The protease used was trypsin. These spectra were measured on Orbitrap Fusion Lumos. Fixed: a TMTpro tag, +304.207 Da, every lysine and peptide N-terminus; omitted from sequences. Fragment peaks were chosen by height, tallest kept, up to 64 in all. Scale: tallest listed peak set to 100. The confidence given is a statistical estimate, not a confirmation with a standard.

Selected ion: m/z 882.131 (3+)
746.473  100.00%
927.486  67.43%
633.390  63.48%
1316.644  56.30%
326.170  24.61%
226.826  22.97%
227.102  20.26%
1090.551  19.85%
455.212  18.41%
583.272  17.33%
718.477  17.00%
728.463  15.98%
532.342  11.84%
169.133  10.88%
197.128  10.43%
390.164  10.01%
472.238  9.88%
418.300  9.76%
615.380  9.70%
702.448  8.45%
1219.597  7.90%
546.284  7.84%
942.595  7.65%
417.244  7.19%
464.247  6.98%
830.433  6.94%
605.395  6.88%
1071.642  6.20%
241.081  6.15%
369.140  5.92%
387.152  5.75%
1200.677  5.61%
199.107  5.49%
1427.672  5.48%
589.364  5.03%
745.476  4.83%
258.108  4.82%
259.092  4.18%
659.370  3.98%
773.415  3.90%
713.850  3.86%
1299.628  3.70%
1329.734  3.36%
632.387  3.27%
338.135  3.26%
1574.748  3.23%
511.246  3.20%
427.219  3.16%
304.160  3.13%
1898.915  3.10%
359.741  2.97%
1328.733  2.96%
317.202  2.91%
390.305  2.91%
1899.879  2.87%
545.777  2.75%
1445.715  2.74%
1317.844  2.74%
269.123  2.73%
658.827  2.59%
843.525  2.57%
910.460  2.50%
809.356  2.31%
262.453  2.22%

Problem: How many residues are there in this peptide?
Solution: It contains 20 residues.

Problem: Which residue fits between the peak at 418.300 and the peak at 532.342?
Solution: The gap is 114.042, which matches asparagine (N), residue mass 114.043.

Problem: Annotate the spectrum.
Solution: y2 +ER at 304.160, y3 +L at 417.244, y4 +E at 546.284, y5 +L at 659.370, y6 +N at 773.415, y7 +G at 830.433, y8 +P at 927.486, y8^2 at 464.247, y9 +Y at 1090.551, y9^2 at 545.777, y10 +E at 1219.597, y11 +P at 1316.644, y11^2 at 658.827, y16 at 1898.915, b1 +I at 418.300, b2 +N at 532.342, b3 +T at 633.390, b4 +I at 746.473, b5 +P at 843.525, b6 +V at 942.595, b7 +E at 1071.642, b8 +E at 1200.677, b9 +Q at 1328.733, y8-17 at 910.460, y11-17 at 1299.628, y12-17 at 1427.672, y12-18^2 at 713.850, b3-18 at 615.380, b4-18 at 728.463, a1 at 390.305, a3 at 605.395, a4 at 718.477, internal-PV-28 at 169.133, internal-PV at 197.128, internal-PE-28 at 199.107, internal-PE at 227.102, internal-EE-18 at 241.081, internal-EQ at 258.108, internal-EE at 259.092, internal-PGN at 269.123, internal-PVE at 326.170, internal-EEQ-18 at 369.140, internal-EEQ at 387.152, internal-PEY at 390.164, internal-PVEE at 455.212, internal-PGNLE at 511.246, internal-PVEEQ at 583.272, b9+i at 1329.734

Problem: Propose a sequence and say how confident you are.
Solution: INTIPVEEQPEYPGNLELER (confidence 99%)

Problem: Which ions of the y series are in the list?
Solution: y2, y3, y4, y5, y6, y7, y8, y9, y10, y11 and y16.

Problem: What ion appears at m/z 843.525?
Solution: For m/z 843.525, the assignment is b5: the first 5 residues (INTIP), charge 1+.

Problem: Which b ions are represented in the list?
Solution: b1, b2, b3, b4, b5, b6, b7, b8 and b9.